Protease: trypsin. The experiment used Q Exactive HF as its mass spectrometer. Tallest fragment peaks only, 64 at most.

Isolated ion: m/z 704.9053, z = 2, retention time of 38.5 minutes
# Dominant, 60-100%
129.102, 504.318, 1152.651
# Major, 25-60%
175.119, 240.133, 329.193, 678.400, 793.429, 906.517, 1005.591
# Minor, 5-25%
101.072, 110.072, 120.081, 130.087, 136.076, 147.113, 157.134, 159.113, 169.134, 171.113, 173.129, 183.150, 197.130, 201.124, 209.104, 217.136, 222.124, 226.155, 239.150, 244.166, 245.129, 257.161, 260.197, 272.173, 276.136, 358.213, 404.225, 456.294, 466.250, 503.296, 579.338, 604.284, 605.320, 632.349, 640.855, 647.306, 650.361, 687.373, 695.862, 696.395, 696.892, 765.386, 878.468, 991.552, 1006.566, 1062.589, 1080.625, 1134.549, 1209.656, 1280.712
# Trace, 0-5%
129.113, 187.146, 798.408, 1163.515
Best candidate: unknown